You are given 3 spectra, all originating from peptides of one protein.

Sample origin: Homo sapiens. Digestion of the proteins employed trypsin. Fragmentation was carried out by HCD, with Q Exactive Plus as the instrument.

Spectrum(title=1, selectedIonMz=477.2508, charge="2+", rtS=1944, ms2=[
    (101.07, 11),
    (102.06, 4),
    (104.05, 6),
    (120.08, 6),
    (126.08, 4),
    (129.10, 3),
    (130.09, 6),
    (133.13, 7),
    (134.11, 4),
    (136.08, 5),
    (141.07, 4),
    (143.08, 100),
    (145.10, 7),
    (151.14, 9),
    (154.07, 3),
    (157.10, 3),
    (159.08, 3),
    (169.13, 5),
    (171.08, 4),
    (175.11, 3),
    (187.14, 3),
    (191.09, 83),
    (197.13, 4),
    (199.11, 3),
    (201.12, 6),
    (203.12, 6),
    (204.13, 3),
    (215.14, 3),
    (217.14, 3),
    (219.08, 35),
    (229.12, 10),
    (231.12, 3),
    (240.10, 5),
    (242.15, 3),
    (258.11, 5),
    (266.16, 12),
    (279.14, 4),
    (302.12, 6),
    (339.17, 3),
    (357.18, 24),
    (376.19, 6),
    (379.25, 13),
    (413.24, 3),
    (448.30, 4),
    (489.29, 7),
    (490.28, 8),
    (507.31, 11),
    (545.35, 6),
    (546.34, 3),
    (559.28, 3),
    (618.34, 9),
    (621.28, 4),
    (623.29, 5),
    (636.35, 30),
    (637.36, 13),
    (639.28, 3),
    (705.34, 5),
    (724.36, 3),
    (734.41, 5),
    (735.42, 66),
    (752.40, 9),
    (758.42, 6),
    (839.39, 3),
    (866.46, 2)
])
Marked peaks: 101.07 is immonium Q, 102.06 is immonium E, 104.05 is immonium M, 133.13 is y1-H2O, 134.11 is y1-NH3, 151.14 is y1, 191.09 is a2, 201.12 is int. VE-CO, 203.12 is int. MV-CO, 219.08 is b2, 229.12 is int. VE, 231.12 is int. MV, 240.10 is int. EQ-H2O, 242.15 is int. QL, 258.11 is int. EQ, 266.16 is y2, 339.17 is int. VEQ-H2O, 357.18 is int. VEQ, 379.25 is y3, 489.29 is y4-H2O, 490.28 is y4-NH3, 507.31 is y4, 618.34 is y5-H2O, 636.35 is y5, 735.42 is y6, 866.46 is y7
Putative peptide: SMVEQLDK[Label:2H(4)] (99%)

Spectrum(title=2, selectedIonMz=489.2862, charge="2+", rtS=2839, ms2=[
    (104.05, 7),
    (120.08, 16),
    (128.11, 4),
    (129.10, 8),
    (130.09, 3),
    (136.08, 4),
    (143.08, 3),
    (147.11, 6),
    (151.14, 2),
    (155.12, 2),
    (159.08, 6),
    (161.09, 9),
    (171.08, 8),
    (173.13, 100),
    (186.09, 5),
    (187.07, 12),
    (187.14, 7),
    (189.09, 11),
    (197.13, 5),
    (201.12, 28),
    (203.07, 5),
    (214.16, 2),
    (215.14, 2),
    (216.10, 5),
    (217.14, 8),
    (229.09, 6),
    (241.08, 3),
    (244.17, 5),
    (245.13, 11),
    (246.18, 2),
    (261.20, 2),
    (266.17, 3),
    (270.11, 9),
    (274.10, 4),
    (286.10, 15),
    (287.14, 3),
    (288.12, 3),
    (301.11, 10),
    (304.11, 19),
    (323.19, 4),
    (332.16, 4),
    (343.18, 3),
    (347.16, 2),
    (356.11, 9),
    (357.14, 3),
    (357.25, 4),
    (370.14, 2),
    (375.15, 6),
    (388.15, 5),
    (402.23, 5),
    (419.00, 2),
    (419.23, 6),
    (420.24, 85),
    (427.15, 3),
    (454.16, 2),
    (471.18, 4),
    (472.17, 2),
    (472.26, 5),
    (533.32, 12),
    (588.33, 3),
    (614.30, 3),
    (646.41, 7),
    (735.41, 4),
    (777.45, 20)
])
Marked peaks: 104.05 is immonium M, 151.14 is y1, 173.13 is a2, 201.12 is b2, 217.14 is int. ML-CO, 245.13 is int. ML, 266.17 is y2, 270.11 is int. PGD, 323.19 is y3, 332.16 is b3, 402.23 is y4-H2O, 420.24 is y4, 533.32 is y5, 646.41 is y6, 777.45 is y7
Putative peptide: TVMLIPGDK[Label:2H(4)] (99%)

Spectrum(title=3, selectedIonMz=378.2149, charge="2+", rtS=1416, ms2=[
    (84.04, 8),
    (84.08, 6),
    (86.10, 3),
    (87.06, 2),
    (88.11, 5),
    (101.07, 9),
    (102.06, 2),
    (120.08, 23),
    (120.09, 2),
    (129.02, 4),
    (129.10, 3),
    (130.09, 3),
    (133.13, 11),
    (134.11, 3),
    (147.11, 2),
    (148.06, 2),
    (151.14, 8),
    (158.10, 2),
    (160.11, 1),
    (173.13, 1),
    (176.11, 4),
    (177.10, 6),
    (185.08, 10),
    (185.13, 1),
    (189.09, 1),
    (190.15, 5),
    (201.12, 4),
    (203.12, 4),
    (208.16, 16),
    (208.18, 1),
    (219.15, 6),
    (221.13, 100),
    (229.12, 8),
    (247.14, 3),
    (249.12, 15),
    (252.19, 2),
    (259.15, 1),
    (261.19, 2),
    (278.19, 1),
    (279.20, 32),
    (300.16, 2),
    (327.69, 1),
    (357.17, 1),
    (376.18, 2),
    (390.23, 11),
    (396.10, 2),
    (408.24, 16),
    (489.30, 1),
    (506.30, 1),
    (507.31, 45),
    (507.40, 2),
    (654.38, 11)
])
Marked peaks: 84.04 is immonium E-H2O, 102.06 is immonium E, 120.08 is immonium F, 133.13 is y1-H2O, 134.11 is y1-NH3, 151.14 is y1, 190.15 is y2-H2O, 201.12 is int. VE-CO, 208.16 is y2, 219.15 is int. FV-CO, 221.13 is a2, 229.12 is int. VE, 247.14 is int. FV, 249.12 is b2, 261.19 is y3-H2O, 279.20 is y3, 300.16 is int. VEA, 327.69 is y6++, 357.17 is int. VEAG, 390.23 is y4-H2O, 408.24 is y4, 489.30 is y5-H2O, 507.31 is y5, 654.38 is y6
Putative peptide: TFVEAGK[Label:2H(4)] (99%)

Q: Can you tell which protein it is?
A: BRCA2 and CDKN1A-interacting protein (BCCIP, Q9P287).

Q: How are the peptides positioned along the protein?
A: SMVEQLDK (160-167), TFVEAGK (225-231), TVMLIPGDK (292-300).

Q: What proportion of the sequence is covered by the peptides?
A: 24 of 314 residues covered (8%).